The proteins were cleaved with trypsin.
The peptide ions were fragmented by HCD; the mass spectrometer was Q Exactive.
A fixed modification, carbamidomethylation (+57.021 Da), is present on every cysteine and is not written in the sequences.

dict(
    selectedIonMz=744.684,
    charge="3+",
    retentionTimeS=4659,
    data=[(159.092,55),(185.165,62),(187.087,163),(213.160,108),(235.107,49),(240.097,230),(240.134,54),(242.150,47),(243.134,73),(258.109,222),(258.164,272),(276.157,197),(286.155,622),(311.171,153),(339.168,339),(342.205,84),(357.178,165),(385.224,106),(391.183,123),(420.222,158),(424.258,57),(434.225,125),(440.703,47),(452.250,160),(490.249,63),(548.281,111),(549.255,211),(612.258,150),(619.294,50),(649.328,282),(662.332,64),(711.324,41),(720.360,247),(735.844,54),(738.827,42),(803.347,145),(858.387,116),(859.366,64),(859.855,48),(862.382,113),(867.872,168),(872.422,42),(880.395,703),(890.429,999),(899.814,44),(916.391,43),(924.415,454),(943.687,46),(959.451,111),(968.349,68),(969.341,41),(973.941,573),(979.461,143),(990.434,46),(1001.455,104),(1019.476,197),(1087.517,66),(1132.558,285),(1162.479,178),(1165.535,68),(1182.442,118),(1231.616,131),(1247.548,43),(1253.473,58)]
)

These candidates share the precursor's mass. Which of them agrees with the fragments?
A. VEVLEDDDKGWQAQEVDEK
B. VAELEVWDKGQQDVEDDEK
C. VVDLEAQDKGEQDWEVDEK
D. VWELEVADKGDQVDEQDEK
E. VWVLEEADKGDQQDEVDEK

E, namely VWVLEEADKGDQQDEVDEK.

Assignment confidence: secure
Peak annotations:
W immonium 159.092
y3-H2O^2+ 187.087
a2 258.164
y2 276.157
b2 286.155
int. VLE 342.205
b3 385.224
y3 391.183
y4 490.249
y5 619.294
y13^2+ 738.827
y14^2+ 803.347
y15-NH3^2+ 859.366
y7 862.382
y15^2+ 867.872
y16^2+ 924.415
y17^2+ 973.941
y8 990.434
y10 1162.479